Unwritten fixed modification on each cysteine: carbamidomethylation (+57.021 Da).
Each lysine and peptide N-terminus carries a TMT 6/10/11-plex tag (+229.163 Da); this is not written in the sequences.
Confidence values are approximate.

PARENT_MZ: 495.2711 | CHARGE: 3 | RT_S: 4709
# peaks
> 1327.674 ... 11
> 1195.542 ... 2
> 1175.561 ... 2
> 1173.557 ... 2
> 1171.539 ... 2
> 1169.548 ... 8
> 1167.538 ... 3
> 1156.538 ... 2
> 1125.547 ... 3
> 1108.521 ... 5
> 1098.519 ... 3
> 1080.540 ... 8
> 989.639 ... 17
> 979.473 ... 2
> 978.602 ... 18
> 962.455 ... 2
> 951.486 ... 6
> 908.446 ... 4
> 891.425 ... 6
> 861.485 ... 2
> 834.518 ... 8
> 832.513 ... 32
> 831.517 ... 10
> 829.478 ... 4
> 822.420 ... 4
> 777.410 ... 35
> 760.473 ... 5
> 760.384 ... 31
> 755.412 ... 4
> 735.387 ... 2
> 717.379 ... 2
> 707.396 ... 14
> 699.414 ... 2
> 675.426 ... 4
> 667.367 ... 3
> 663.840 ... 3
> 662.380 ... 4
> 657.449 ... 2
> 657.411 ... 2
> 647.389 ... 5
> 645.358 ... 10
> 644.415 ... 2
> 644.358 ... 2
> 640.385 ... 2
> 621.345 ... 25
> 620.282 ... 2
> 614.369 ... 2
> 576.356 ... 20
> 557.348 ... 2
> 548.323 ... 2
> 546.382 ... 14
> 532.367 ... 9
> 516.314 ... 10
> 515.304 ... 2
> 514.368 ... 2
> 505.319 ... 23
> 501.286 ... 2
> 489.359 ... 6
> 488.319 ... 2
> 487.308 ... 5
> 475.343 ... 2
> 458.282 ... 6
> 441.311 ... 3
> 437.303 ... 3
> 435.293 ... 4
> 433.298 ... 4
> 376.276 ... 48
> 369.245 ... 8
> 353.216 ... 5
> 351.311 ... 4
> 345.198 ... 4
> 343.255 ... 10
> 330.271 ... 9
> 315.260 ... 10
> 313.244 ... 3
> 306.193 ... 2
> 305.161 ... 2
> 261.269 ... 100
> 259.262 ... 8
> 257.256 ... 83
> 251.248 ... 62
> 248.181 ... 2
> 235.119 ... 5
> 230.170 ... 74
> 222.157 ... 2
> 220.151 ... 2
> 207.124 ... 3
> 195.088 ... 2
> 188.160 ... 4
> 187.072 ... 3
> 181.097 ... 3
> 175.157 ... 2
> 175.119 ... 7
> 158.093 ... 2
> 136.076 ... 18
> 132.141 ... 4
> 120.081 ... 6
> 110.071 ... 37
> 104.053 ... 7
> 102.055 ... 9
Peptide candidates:
* RFEDMAEK | 99%
Precursor error: +0.6 ppm
Explained intensity: 34%
Bond coverage: 6 of 7
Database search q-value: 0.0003
Protein's organism: Mytilus galloprovincialis
Observed mass: 1482.791 Da
Residues whose order the peaks leave open: F2-E3
Assigned peaks: 376.28 y1 +K; 505.32 y2 +E; 576.36 y3 +A; 707.40 y4 +M; 822.42 y5 +D; 1098.52 y7 +FE; 662.38 b3 +RFE; 777.41 b4 +D; 908.45 b5 +M; 979.47 b6 +A; 1108.52 b7 +E; 487.31 y2-H2O; 345.20 y4-H2O++; 1080.54 y7-H2O; 516.31 b2-NH3; 645.36 b3-NH3; 760.38 b4-NH3; 891.43 b5-NH3; 962.46 b6-NH3; 951.49 a6; 102.06 imm E; 104.05 imm M; 120.08 imm F; 230.17 whole tag

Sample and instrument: The sample is from Mytilus galloprovincialis. Sample details: run type: fraction series; material: gills; mixed conditions: control, solvent control (acetone) and TDCPP 10 µg/L at 7 and 28 days; extract: high pH reversed-phase peptide fraction; fraction: fraction 4. Proteolysis was carried out with trypsin. Data acquired on LTQ Orbitrap Elite.